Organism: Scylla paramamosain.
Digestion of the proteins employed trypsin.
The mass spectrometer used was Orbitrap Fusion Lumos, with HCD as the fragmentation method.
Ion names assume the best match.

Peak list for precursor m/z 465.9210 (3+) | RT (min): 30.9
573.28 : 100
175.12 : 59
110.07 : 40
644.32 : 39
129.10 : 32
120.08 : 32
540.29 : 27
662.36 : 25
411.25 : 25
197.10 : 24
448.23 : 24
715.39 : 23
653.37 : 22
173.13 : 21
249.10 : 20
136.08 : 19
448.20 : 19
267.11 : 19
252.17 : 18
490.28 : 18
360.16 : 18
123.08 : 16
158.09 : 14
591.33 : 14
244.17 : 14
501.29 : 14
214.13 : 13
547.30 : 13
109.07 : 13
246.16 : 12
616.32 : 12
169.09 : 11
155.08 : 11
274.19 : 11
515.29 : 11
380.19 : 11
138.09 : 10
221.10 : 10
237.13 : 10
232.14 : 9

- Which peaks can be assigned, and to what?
  110.07 H immonium | 120.08 F immonium | 158.09 y1-NH3 | 175.12 y1 | 197.10 b2-NH3 | 214.13 b2 | 237.13 int. HV | 249.10 int. EH-H2O | 267.11 int. EH | 274.19 y2 | 360.16 int. PFD | 380.19 int. IEH | 411.25 y3 | 540.29 y4 | 573.28 b5 | 616.32 a6 | 644.32 b6 | 653.37 y5

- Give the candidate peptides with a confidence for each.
  GRPFDAVIEHVR, 0.99